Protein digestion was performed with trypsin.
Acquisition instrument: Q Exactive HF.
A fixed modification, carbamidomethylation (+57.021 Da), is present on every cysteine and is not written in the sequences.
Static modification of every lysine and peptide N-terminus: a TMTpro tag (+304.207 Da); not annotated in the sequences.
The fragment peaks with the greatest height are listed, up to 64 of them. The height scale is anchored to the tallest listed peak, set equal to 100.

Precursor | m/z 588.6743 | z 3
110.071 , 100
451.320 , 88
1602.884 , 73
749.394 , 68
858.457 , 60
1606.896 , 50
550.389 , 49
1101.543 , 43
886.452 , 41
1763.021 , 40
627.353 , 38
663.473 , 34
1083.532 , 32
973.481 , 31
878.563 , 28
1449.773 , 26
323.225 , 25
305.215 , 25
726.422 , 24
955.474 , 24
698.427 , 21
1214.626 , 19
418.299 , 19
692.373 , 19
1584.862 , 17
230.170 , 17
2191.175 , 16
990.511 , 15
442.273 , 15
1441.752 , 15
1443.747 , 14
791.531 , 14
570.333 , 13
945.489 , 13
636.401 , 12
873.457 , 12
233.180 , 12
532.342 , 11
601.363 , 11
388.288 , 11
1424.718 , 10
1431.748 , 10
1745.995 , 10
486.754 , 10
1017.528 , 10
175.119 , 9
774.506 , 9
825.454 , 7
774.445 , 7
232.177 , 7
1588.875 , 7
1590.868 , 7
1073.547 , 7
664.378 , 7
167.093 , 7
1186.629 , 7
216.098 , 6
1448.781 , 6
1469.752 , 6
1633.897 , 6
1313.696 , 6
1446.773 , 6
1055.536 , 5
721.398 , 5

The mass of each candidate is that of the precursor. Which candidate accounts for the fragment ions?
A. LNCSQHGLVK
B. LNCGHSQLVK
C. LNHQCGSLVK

It's B: LNCGHSQLVK. Match counts for b and y ions: 9 for A, 14 for B and 8 for C.

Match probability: 99%
What each peak is: 451.320 [y1 +K], 550.389 [y2 +V], 663.473 [y3 +L], 791.531 [y4 +Q], 878.563 [y5 +S], 418.299 [b1 +L], 532.342 [b2 +N], 692.373 [b3 +C], 749.394 [b4 +G], 886.452 [b5 +H], 973.481 [b6 +S], 1101.543 [b7 +Q], 1214.626 [b8 +L], 1313.696 [b9 +V], 774.506 [y4-NH3], 955.474 [b6-H2O], 1083.532 [b7-H2O], 664.378 [a3], 721.398 [a4], 858.457 [a5], 945.489 [a6], 1073.547 [a7], 1186.629 [a8], 216.098 [SQ internal], 110.071 [imm H], 305.215 [intact tag]